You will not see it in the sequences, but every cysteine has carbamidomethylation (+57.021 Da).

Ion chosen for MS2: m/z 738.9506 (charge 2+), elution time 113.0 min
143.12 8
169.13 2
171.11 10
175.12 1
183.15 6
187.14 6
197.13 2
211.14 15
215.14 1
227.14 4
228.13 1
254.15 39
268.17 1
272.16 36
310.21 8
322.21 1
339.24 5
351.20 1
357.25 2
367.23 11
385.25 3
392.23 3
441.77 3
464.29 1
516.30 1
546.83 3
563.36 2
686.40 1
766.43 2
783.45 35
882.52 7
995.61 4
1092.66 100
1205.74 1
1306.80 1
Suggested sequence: GITIPIVPGIMPIR (confidence 0.99)
Modifications: none
Error: -2.1 ppm
Explained intensity: 63%
Cleavages seen: 9 of 13
Stretches of unproven order: G1-I2, G9-I10, M11-I13
Annotated peaks:
m/z 143.12: a(2)
m/z 169.13: internal-VP-CO
m/z 171.11: b(2)
m/z 175.12: y(1)
m/z 183.15: internal-IP-CO
m/z 187.14: internal-IT-CO
m/z 197.13: internal-VP
m/z 211.14: internal-IP
m/z 215.14: internal-IT
m/z 254.15: b(3)-H2O
m/z 268.17: internal-PGI
m/z 272.16: b(3)
m/z 310.21: internal-PIV
m/z 367.23: b(4)-H2O
m/z 392.23: y(7) 2+
m/z 441.77: y(8) 2+
m/z 464.29: b(5)-H2O
m/z 516.30: y(4)
m/z 546.83: y(10) 2+
m/z 686.40: y(6)
m/z 766.43: y(7)-NH3
m/z 783.45: y(7)
m/z 882.52: y(8)
m/z 995.61: y(9)
m/z 1205.74: y(11)
m/z 1306.80: y(12)

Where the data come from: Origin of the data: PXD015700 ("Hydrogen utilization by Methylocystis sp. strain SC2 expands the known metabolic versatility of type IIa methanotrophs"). The sample was sourced from Methylocystis hydrogenophila. Conditions of this sample: strain: SC2; material: cells. Cleaved with trypsin. The mass spectrometer was Q Exactive.